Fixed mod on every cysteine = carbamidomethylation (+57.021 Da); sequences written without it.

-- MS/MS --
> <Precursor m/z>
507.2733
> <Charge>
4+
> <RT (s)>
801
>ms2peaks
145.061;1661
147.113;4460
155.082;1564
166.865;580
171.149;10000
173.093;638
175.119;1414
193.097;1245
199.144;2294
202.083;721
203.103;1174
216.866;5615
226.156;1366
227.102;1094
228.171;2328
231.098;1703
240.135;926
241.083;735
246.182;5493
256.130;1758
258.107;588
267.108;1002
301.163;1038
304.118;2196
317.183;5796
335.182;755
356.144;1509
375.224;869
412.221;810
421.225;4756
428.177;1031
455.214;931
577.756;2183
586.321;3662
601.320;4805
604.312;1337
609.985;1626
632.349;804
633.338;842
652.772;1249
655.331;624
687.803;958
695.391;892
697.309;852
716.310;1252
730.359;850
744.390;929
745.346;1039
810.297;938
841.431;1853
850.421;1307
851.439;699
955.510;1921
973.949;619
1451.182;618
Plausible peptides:
1) VVKTEEQEKPKEPEEVK (near certain)
PTMs: none | Backbone bonds with an ion: 8 of 16 | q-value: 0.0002 | Observed mass: 2025.064 Da | Order taken from the database: T4-K9, P10-K11, P13-E14
Assigned peaks:
147.11: y1
171.15: a2
199.14: b2
203.10: internal TE-CO
226.16: internal KP
227.10: internal EP
228.17: y2-H2O
231.10: internal TE
246.18: y2
258.11: internal EQ
301.16: y5²⁺
356.14: internal EPE
375.22: y3
455.21: internal PEEV
601.32: y5
609.99: y15³⁺
730.36: y6
841.43: y7-NH3
850.42: y14²⁺
955.51: y8

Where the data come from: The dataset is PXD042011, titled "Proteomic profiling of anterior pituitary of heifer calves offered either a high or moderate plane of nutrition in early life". Species sampled: Bos taurus. Sample details: material: anterior pituitary; time: 21 weeks of age. Peptides were produced with trypsin as the protease. Spectra from Q Exactive HF, fragmentation method HCD.